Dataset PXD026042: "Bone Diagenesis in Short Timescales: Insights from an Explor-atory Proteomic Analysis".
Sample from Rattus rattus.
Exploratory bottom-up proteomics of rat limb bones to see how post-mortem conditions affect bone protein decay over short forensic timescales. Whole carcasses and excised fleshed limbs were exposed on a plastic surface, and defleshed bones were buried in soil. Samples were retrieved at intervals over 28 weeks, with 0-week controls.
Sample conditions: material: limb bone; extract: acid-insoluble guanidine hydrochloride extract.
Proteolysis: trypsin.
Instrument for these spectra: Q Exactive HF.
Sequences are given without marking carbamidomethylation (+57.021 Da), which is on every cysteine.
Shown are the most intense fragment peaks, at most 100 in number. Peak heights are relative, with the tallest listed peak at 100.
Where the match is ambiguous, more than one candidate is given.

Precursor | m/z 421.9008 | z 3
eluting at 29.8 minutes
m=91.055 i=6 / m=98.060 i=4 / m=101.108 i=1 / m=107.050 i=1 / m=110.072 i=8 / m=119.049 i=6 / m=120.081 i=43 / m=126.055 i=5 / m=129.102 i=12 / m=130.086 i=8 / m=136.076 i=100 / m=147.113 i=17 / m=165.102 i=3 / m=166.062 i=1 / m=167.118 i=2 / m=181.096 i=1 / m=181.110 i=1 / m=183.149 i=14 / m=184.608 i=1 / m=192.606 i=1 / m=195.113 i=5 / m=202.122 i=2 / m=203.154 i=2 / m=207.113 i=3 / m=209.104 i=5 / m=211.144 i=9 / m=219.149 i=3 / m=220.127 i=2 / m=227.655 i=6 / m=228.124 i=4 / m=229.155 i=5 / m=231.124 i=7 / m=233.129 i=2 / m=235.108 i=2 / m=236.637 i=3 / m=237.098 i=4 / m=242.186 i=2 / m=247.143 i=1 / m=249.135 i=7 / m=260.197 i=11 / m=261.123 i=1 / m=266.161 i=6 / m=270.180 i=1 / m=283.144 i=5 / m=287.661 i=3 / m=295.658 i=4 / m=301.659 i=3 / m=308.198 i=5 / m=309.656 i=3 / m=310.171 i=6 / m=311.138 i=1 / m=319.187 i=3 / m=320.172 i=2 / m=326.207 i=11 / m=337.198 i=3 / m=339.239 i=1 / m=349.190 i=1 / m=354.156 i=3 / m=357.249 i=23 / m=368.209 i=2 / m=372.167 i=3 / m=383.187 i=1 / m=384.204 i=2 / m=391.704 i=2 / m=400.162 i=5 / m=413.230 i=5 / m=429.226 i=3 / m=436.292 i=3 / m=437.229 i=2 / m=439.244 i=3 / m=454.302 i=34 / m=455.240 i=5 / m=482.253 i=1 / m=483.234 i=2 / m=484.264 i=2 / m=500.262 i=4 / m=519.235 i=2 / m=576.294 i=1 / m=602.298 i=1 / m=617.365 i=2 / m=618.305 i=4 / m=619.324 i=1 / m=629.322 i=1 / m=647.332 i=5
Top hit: KHAYFYPPLK [very high, 99%]
Mods: none
Elemental formula: C64H90N14O13
Calculated monoisotopic mass: 1262.6812 Da
Precursor error: -0.5 ppm
Matched intensity: 73%
Protein: Integrin-binding sialoprotein (Ibsp, A6K5S7)
Location: 76-85
Cleavage: one end was not made by the enzyme
Order taken from the database: K1-H2
Peaks accounted for: [(147.113, "y1"), (260.197, "y2"), (357.249, "y3"), (454.302, "y4"), (227.655, "y4++"), (617.365, "y5"), (266.161, "b2"), (337.198, "b3"), (500.262, "b4"), (647.332, "b5"), (129.102, "y1-H2O"), (130.086, "y1-NH3"), (242.186, "y2-H2O"), (339.239, "y3-H2O"), (436.292, "y4-H2O"), (249.135, "b2-NH3"), (319.187, "b3-H2O"), (320.172, "b3-NH3"), (482.253, "b4-H2O"), (483.234, "b4-NH3"), (629.322, "b5-H2O"), (101.108, "a1"), (167.118, "int. PP-CO"), (181.110, "int. HA-CO"), (183.149, "int. PL-CO"), (195.113, "int. PP"), (207.113, "int. AY-CO"), (209.104, "int. HA"), (211.144, "int. PL"), (233.129, "int. YP-CO"), (235.108, "int. AY"), (261.123, "int. YP"), (283.144, "int. YF-CO"), (308.198, "int. PPL"), (311.138, "int. YF"), (372.167, "int. HAY"), (519.235, "int. HAYF"), (110.072, "H immonium"), (120.081, "F immonium"), (136.076, "Y immonium")]